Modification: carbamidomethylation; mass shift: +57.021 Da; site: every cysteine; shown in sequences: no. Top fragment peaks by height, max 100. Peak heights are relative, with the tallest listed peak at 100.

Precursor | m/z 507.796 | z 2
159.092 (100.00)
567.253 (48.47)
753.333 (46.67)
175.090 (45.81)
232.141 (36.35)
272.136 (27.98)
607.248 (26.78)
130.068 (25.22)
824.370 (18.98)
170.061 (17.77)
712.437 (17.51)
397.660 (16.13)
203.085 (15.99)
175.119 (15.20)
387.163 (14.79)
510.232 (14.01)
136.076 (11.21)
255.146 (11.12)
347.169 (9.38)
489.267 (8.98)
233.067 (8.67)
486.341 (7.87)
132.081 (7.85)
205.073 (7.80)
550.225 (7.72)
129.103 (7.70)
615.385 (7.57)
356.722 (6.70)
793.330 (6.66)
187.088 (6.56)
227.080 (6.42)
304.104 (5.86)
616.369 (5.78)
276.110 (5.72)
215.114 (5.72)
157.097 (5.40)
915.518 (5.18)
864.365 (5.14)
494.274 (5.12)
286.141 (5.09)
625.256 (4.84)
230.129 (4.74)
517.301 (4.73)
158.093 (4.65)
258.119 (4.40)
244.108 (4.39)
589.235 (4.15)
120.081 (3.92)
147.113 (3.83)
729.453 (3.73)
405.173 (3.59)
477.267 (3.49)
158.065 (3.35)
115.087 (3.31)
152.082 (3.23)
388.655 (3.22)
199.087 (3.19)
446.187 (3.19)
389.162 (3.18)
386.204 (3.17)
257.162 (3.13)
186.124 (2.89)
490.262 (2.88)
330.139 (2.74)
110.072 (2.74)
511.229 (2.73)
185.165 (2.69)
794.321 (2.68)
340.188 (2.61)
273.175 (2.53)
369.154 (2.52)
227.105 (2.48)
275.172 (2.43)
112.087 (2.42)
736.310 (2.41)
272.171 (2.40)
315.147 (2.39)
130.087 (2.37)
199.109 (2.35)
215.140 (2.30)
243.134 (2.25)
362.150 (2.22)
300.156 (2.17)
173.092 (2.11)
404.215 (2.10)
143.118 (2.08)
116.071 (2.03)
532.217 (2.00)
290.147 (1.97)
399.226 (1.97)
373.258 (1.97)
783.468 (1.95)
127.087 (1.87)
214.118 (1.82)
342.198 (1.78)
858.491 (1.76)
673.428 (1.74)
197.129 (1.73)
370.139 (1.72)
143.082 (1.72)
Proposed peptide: VGEIVLEQK [90%]
Calculated monoisotopic mass: 1013.5757 Da | Intensity explained: 7% | Bonds covered: 8 of 8 | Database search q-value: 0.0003 | Protein's organism: Bombyx mori | Precursor neutral mass: 1013.577 Da | Order not fixed by the main ion series: none
Fragment assignments: 129.103: a_2+, 616.369: y_5+, 157.097: b_2+, 915.518: y_8+, 286.141: b_3+, 517.301: y_4+, 147.113: y_1+, 729.453: y_6+, 386.204: y_3-H2O+, 257.162: y_2-H2O+, 275.172: y_2+, 130.087: y_1-NH3+, 404.215: y_3+, 399.226: b_4+, 858.491: y_7+

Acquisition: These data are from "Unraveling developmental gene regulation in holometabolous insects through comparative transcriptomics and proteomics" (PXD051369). Taxon: Bombyx mori. The protease used was trypsin. Note that the data were acquired on Orbitrap Exploris 480 with HCD fragmentation.